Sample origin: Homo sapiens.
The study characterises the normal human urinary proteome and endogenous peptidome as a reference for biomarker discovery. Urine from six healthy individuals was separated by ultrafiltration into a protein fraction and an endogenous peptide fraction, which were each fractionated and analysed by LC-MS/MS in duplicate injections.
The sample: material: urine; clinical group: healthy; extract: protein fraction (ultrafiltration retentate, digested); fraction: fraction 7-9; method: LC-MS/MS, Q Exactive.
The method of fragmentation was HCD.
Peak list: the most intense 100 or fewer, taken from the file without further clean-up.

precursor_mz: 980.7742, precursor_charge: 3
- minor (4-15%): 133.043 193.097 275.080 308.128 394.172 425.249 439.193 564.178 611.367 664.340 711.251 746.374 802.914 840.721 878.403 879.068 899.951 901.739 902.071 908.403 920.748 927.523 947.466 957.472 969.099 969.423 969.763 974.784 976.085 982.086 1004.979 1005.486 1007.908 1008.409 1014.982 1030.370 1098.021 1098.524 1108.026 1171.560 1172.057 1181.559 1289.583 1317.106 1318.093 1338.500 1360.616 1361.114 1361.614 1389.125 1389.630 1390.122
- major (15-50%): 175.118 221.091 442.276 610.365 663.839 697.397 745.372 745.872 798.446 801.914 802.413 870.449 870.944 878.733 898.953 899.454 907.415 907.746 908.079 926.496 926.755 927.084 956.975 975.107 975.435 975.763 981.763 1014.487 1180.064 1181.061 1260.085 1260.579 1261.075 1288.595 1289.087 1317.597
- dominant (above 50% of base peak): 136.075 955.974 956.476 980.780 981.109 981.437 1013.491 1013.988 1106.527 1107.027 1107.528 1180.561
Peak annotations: imm C(cam) = 133.04 | imm Y = 136.08 | y1+ = 175.12 | a2+ = 193.10 | b2+ = 221.09 | int GGC[Carbamidomethyl] = 275.08 | b3+ = 308.13 | y4-NH3+ = 425.25 | y4+ = 442.28 | y6+ = 610.37 | y6+ isotope = 611.37 | y12++ = 663.84 | y12++ isotope = 664.34 | y7+ = 697.40 | b7-H2O+ = 711.25 | y13++ = 745.37 | y13++ isotope = 745.87 | y13++ 2nd isotope = 746.37 | y8+ = 798.45 | y14++ = 801.91 | y14++ isotope = 802.41 | y14++ 2nd isotope = 802.91 | y15++ = 870.45 | y15++ isotope = 870.94 | y23+++ = 878.40 | y23+++ isotope = 878.73 | y23+++ 2nd isotope = 879.07 | y16++ = 898.95 | y16++ isotope = 899.45 | y16++ 2nd isotope = 899.95 | y24+++ = 907.42 | y24+++ isotope = 907.75 | y24+++ 2nd isotope = 908.08 | y9+ = 926.50 | y17-NH3++ = 947.47 | y17++ = 955.97 | y17++ isotope = 956.48 | y17++ 2nd isotope = 956.98 | y17++ 3rd isotope = 957.47 | p-NH3+++ = 975.11 | p-NH3+++ isotope = 975.44 | p-NH3+++ 2nd isotope = 975.76 | p+++ = 980.78 | p+++ isotope = 981.11 | p+++ 2nd isotope = 981.44 | y18-NH3++ = 1004.98 | y18-NH3++ isotope = 1005.49 | b17++ = 1007.91 | b17++ isotope = 1008.41 | y18++ = 1013.49 | y18++ isotope = 1013.99 | y18++ 2nd isotope = 1014.49 | y18++ 3rd isotope = 1014.98 | b9+ = 1030.37 | y19-NH3++ = 1098.02 | y19-NH3++ isotope = 1098.52 | y19++ = 1106.53 | y19++ isotope = 1107.03 | y19++ 2nd isotope = 1107.53 | y19++ 3rd isotope = 1108.03 | y20-NH3++ = 1171.56 | y20-NH3++ isotope = 1172.06 | y20++ = 1180.06 | y20++ isotope = 1180.56 | y20++ 2nd isotope = 1181.06 | y20++ 3rd isotope = 1181.56 | y21++ = 1260.09 | y21++ isotope = 1260.58 | y21++ 2nd isotope = 1261.08 | y22++ = 1288.60 | y22++ isotope = 1289.09 | y22++ 2nd isotope = 1289.58 | y23++ = 1317.11 | y23++ isotope = 1317.60 | y23++ 2nd isotope = 1318.09 | b12+ = 1338.50 | y24++ = 1360.62 | y24++ isotope = 1361.11 | y24++ 2nd isotope = 1361.61 | y25++ = 1389.13 | y25++ isotope = 1389.63 | y25++ 2nd isotope = 1390.12
Peptide: YGSGGC[Carbamidomethyl]FWDNGHLYREDQTSPAPGLR, 99%
Elemental formula: C128H182N38O41S
Theoretical neutral mass: 2939.3045 Da
Error: -1.3 ppm
Intensity explained: 91%
Backbone bonds with an ion: 20 of 25
From protein: Phosphoinositide-3-kinase-interacting protein 1 (PIK3IP1, Q96FE7)
Location: 20-45
Neutral mass: 2939.301 Da